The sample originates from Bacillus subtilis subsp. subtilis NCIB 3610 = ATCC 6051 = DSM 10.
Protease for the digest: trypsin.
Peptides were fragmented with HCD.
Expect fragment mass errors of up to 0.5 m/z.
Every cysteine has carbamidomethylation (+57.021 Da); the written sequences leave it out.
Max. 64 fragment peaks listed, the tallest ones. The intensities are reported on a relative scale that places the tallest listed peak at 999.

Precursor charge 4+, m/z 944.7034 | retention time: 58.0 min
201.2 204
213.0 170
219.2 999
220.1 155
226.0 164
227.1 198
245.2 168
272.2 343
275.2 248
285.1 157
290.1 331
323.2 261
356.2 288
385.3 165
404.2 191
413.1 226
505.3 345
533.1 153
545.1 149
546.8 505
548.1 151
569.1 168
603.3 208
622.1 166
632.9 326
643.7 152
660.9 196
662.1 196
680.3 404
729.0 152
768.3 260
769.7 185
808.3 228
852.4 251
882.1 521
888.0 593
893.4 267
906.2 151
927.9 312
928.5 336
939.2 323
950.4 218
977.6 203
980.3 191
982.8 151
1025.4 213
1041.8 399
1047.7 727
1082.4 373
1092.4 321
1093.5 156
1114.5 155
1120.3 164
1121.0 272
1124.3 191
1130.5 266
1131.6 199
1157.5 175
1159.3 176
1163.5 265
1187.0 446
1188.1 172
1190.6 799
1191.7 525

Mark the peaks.
b2 219.2
y3 275.2
b3 290.1
y4 404.2
y5 505.3
y8 893.4
y17^2 927.9
y26^3 939.2
y18^2 977.6
y28^3 1025.4
y20^2 1041.8
b21^2 1121.0
b33^3 or y33^3 1187.0
y11 1190.6
y11 isotope 1191.7

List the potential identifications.
FAAENGICVVHDFAYGAVGFDGCKPLSFLQTEGAK
Match confidence: 99%

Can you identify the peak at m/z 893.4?
At m/z 893.4: y8, corresponding to the last 8 residues (FLQTEGAK), charge 1+.

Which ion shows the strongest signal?
That peak, m/z 219.2, is b2: the first 2 residues (FA), charge 1+.

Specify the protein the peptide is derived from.
L-glutamine--4-(methylsulfanyl)-2-oxobutanoate aminotransferase (mtnE, O31665), residues 195 to 229.